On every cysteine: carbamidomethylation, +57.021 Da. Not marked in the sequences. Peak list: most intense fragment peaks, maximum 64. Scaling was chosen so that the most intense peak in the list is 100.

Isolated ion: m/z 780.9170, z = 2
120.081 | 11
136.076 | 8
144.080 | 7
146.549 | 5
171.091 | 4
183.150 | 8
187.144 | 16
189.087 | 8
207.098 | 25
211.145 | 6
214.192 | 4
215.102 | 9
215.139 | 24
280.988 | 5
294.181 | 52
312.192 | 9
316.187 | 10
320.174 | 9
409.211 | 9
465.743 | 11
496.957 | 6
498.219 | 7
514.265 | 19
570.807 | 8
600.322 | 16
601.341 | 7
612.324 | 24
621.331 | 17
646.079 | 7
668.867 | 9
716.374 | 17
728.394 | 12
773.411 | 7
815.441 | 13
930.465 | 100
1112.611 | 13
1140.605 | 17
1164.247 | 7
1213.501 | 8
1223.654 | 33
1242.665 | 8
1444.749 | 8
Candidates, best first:
#1 YRIPADVDPLTITS (prob. 99%)
Modifications: none
Calculated monoisotopic mass: 1559.8195 Da
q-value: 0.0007
From protein: Alpha-crystallin B chain (Cryab, P23927)
Location: 122-135
Cleavage: one end was not made by the enzyme
Explained peaks:
y2 207.098
b2 320.174
b5 601.341
b6 716.374
b7 815.441
b8 930.465
b8(2+) 465.743
b9(2+) 514.265
b10 1140.605
b10(2+) 570.807
b11(2+) 621.331
b13(2+) 728.394
y2-18 189.087
b11-18 1223.654
b11-18(2+) 612.324
b12-18(2+) 668.867
a10 1112.611
internal IP-28 183.150
internal LT-28 187.144
internal IP 211.145
internal DV 215.102
internal LT 215.139
internal PLT-18 294.181
internal PLT 312.192
internal TIT 316.187
internal PADVD 498.219
immonium Y 136.076

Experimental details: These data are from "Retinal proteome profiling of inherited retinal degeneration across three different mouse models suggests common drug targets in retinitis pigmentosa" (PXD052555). Source species: Mus musculus. Sample details: material: retina; genotype: Pde6b rd10 homozygous; health: retinitis pigmentosa model; time: postnatal day 38; setting: dark rearing to postnatal day 28, then cyclic light rearing for 9 days; sex: male. Protein digestion was performed with trypsin. Data were collected with HCD fragmentation on Q Exactive.